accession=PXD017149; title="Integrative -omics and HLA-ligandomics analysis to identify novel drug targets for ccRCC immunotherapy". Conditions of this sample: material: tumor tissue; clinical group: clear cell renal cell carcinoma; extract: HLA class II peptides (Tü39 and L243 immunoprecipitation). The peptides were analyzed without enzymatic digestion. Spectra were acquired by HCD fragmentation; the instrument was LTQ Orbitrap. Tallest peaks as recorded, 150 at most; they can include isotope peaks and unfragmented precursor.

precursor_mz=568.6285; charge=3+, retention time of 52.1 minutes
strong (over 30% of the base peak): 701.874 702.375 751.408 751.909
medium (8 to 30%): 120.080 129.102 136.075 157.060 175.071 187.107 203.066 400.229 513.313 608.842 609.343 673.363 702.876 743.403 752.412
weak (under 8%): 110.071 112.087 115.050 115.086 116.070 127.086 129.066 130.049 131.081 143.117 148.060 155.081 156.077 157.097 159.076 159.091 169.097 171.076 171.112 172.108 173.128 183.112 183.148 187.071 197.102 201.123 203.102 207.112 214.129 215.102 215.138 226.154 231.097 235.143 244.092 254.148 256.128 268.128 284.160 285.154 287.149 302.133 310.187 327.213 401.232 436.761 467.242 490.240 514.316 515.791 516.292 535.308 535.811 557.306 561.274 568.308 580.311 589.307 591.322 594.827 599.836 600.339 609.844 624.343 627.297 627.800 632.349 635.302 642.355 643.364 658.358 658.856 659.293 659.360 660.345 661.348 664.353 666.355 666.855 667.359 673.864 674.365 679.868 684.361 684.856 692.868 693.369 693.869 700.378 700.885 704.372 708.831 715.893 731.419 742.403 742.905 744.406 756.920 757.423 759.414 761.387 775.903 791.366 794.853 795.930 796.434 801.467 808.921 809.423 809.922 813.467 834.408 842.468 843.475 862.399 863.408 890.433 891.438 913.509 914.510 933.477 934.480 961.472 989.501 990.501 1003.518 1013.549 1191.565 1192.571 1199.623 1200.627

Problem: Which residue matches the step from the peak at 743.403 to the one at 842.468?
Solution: Subtraction gives 99.065, which matches the residue mass of valine (V) (99.068).

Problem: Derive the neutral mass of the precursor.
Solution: Computed: 1702.864 Da. Method: (m/z − 1.00728) × 3.

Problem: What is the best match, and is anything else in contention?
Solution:
- SDVGEFRAVTELGRPA (high, 99%)

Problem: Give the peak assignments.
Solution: [(112.087, "immonium R-NH3"), (120.080, "immonium F"), (129.102, "internal VG-CO"), (143.117, "internal AV-CO"), (157.097, "internal VG"), (159.076, "internal GE-CO"), (169.097, "y2-H2O"), (171.112, "internal AV"), (172.108, "y3(2+)"), (173.128, "internal VT-CO"), (175.071, "a2"), (183.112, "internal VT-H2O"), (187.071, "internal GE"), (187.107, "y2"), (201.123, "internal VT"), (203.066, "b2"), (203.102, "internal TE-CO"), (214.129, "internal GR"), (215.102, "internal DV"), (231.097, "internal TE"), (302.133, "b3"), (327.213, "internal RAV"), (400.229, "y4"), (401.232, "y4 13C"), (490.240, "internal GEFR"), (513.313, "y5"), (514.316, "y5 13C"), (535.308, "y10(2+)"), (535.811, "y10(2+) 13C"), (599.836, "y11-H2O(2+)"), (600.339, "y11-H2O(2+) 13C"), (608.842, "y11(2+)"), (609.343, "y11(2+) 13C"), (609.844, "y11(2+) 13C2"), (624.343, "y6-H2O"), (642.355, "y6"), (643.364, "y6 13C"), (664.353, "y12-H2O(2+)"), (673.363, "y12(2+)"), (673.864, "y12(2+) 13C"), (674.365, "y12(2+) 13C2"), (692.868, "y13-H2O(2+)"), (693.369, "y13-H2O(2+) 13C"), (693.869, "y13-H2O(2+) 13C2"), (701.874, "y13(2+)"), (702.375, "y13(2+) 13C"), (702.876, "y13(2+) 13C2"), (742.403, "y14-H2O(2+)"), (742.905, "y14-H2O(2+) 13C"), (743.403, "y7"), (744.406, "y7 13C"), (751.408, "y14(2+)"), (751.909, "y14(2+) 13C"), (752.412, "y14(2+) 13C2"), (791.366, "b7"), (808.921, "y15(2+)"), (809.423, "y15(2+) 13C"), (809.922, "y15(2+) 13C2"), (834.408, "a8"), (842.468, "y8"), (843.475, "y8 13C"), (862.399, "b8"), (863.408, "b8 13C"), (913.509, "y9"), (914.510, "y9 13C"), (933.477, "a9"), (934.480, "a9 13C"), (961.472, "b9"), (1191.565, "b11"), (1192.571, "b11 13C")]

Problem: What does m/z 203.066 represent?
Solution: At m/z 203.066: b2, corresponding to the first 2 residues (SD), charge 1+.